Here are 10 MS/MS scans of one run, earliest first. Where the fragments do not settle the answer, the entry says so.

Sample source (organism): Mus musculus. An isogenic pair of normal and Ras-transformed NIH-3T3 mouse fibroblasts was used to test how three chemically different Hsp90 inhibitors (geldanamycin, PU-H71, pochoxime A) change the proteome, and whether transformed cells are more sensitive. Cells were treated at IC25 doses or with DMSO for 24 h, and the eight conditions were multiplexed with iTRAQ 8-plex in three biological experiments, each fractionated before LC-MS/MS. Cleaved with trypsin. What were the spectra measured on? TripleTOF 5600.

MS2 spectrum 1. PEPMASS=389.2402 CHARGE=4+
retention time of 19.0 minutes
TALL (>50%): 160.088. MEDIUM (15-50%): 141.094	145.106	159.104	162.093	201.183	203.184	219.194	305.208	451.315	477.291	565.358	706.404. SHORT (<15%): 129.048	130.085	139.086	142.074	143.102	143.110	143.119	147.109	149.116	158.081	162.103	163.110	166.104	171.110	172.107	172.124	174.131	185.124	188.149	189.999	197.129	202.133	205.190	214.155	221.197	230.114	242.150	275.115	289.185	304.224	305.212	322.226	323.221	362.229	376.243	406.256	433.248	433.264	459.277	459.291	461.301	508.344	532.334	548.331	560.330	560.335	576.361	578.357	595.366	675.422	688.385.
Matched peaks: 451.32 (y1); 565.36 (y2); 406.26 (b1); 477.29 (b2); 706.40 (b4); 548.33 (y2-17); 459.29 (b2-18); 560.34 (b3-18); 688.39 (b4-18); 305.21 (intact tag)
Best match: (+304.21)-TATQLAVNK(+304.21) (very likely)
Calculated mass: 1552.9398 Da | Observed mass: 1552.932 Da

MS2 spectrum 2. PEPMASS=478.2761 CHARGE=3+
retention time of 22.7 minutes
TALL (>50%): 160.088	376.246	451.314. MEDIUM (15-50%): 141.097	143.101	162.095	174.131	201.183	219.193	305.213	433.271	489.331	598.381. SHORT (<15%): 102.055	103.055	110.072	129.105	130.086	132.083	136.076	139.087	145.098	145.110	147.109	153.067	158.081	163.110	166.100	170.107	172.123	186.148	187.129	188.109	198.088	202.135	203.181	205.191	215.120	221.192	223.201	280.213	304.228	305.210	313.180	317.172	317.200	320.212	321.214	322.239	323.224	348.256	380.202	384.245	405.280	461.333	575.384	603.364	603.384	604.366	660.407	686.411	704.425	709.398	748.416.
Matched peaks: 451.31 (y1); 598.38 (y2); 433.27 (b1); 748.42 (b4); 405.28 (a1); 305.21 (intact tag)
Best match: (+304.21)-QLSDSFK(+304.21) (very likely)
Calculated mass: 1431.8183 Da | Observed mass: 1431.806 Da

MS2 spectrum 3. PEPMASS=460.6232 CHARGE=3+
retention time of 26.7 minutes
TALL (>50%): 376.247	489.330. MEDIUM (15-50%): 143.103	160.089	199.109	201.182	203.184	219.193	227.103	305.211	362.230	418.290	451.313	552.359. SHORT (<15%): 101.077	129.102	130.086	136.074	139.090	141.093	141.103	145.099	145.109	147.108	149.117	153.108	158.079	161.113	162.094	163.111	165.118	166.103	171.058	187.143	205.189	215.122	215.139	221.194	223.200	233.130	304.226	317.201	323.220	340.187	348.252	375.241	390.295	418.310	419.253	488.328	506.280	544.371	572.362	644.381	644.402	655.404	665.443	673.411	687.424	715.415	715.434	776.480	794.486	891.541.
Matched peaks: 451.31 (y1); 552.36 (y2); 665.44 (y3); 794.49 (y4); 891.54 (y5); 376.25 (b1); 489.33 (b2); 715.43 (b4); 776.48 (y4-18); 348.25 (a1); 687.42 (a4); 305.21 (intact tag)
Best match: (+304.21)-AIPELTK(+304.21) (likely); alternatively (+304.21)-ALPELTK(+304.21) (long shot)
Observed mass: 1378.848 Da

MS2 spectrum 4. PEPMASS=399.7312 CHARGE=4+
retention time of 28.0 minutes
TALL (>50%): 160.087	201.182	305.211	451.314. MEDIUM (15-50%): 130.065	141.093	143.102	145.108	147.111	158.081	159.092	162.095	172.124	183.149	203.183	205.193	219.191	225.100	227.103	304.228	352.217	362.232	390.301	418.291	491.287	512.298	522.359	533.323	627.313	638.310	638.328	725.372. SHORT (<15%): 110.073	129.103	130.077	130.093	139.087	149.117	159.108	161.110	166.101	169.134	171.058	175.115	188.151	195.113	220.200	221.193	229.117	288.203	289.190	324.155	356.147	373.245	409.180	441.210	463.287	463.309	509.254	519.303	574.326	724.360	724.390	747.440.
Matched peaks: 451.31 (y1); 522.36 (y2); 491.29 (b1); 638.33 (b2); 574.33 (b2-64); 159.09 (W immonium); 305.21 (intact tag)
Best match: (+304.21)-WM(+15.99)IPPEAK(+304.21) (very likely)
Calculated mass: 1594.9003 Da | Observed mass: 1594.896 Da

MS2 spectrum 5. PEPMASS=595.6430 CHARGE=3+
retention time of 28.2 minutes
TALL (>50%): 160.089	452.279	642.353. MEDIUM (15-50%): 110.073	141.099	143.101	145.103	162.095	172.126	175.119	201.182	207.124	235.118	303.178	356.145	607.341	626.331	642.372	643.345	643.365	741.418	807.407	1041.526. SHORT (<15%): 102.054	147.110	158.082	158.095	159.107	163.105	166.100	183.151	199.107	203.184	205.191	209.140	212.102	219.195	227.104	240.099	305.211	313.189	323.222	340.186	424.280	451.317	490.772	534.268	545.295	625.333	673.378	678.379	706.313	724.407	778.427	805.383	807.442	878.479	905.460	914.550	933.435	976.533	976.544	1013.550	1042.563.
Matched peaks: 175.12 (y1); 534.27 (y4); 706.31 (y6); 805.38 (y7); 933.44 (y8); 490.77 (b5^2+); 626.33 (b8^2+); 607.34 (b2-17); 102.05 (E immonium); 305.21 (intact tag)
Best match: (+304.21)-YRVEQVGDMIDR (very likely)
Calculated mass: 1783.9194 Da | Observed mass: 1783.907 Da

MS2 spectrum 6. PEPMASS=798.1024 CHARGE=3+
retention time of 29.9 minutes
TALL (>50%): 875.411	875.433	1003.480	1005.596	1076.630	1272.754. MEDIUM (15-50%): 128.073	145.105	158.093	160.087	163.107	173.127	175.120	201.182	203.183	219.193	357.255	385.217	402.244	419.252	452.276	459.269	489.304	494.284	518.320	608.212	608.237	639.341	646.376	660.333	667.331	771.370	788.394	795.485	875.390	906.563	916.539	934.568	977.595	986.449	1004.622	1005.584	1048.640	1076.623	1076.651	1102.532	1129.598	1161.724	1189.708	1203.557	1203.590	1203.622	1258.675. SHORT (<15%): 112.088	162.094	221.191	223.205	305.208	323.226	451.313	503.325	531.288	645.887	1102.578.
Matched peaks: 175.12 (y1); 402.24 (y3); 531.29 (y4); 660.33 (y5); 788.39 (y6); 875.41 (y7); 1003.48 (y8); 1102.53 (y9); 1203.59 (y10); 934.57 (b6); 1005.60 (b7); 1076.63 (b8); 1189.71 (b9); 645.89 (b10^2+); 158.09 (y1-17); 385.22 (y3-17); 771.37 (y6-17); 986.45 (y8-17); 916.54 (b6-18); 459.27 (b6-17^2+); 1272.75 (b10-18); 906.56 (a6); 1048.64 (a8); 1161.72 (a9); 112.09 (R-17 immonium)
Best match: (+304.21)-RTLTGTAALTVQSQEENLR (near certain)
Calculated mass: 2391.3025 Da | Observed mass: 2391.285 Da

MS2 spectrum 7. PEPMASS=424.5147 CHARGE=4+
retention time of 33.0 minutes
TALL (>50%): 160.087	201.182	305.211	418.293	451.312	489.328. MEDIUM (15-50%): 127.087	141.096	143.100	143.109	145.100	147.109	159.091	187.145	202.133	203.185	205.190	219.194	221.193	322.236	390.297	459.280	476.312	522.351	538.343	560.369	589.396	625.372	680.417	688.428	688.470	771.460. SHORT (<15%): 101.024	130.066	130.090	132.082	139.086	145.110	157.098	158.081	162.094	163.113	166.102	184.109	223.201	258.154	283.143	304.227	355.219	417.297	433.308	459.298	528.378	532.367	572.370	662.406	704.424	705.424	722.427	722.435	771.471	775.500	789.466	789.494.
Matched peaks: 451.31 (y1); 522.35 (y2); 680.42 (y4); 418.29 (b1); 489.33 (b2); 560.37 (b3); 688.43 (b4); 789.47 (b5); 662.41 (y4-18); 775.50 (y5-18); 771.47 (b5-18); 390.30 (a1); 532.37 (a3); 305.21 (intact tag)
Best match: (+304.21)-IAAQTLLGTAK(+304.21) (near certain)
Calculated mass: 1694.0552 Da | Observed mass: 1694.030 Da

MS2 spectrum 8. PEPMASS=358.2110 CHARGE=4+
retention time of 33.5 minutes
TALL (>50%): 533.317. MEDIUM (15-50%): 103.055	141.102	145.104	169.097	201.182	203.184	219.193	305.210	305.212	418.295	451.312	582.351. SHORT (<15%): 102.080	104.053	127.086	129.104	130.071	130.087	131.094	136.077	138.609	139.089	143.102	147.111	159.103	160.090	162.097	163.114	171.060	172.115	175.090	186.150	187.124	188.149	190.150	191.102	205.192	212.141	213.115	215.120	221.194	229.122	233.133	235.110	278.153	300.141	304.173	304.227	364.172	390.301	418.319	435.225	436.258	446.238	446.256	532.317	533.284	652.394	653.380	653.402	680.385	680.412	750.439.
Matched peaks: 451.31 (y1); 582.35 (y2); 653.38 (y3); 750.44 (y4); 418.30 (b1); 533.32 (b2); 680.39 (b3); 390.30 (a1); 652.39 (a3); 104.05 (M immonium); 305.21 (intact tag)
Best match: (+304.21)-LDFPAMK(+304.21) (near certain)
Calculated mass: 1428.8260 Da | Observed mass: 1428.815 Da

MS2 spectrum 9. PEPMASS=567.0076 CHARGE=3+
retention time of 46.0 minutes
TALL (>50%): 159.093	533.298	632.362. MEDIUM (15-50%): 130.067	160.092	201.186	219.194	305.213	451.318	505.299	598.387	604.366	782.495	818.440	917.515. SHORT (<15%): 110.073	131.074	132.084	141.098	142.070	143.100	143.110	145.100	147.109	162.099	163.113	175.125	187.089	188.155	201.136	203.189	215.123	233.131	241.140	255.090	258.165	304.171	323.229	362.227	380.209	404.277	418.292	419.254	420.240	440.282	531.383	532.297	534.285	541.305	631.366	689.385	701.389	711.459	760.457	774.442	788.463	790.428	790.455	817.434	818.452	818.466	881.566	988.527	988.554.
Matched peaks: 451.32 (y1); 598.39 (y2); 711.46 (y3); 782.50 (y4); 881.57 (y5); 419.25 (b2); 533.30 (b3); 632.36 (b4); 818.45 (b5); 917.52 (b6); 988.55 (b7); 505.30 (a3); 790.46 (a5); 159.09 (W immonium); 305.21 (intact tag)
Best match: (+304.21)-GGNVWVALFK(+304.21) (near certain)
Calculated mass: 1698.0078 Da | Observed mass: 1698.001 Da

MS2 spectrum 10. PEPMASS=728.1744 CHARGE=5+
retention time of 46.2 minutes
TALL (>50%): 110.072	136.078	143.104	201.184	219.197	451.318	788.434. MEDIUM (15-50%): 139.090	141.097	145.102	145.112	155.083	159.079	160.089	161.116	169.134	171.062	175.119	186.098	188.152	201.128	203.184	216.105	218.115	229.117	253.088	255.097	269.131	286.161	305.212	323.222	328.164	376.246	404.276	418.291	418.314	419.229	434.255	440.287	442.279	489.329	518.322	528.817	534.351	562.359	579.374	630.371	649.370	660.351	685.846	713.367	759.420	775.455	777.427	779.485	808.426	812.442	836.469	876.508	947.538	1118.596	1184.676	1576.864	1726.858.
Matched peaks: 451.32 (y1); 579.37 (y2); 779.49 (y4); 562.36 (b3); 649.37 (b4); 777.43 (b5); 876.51 (b6); 1118.60 (b8); 685.85 (b10^2+); 1726.86 (b13); 947.54 (y6-18); 759.42 (b5-18); 534.35 (a3); 110.07 (H immonium); 305.21 (intact tag)
Best match: (+304.21)-SGLSQVNQHDIDQLQSDAVNAFGESLQK(+304.21) (very likely)
Calculated mass: 3635.8641 Da | Observed mass: 3635.836 Da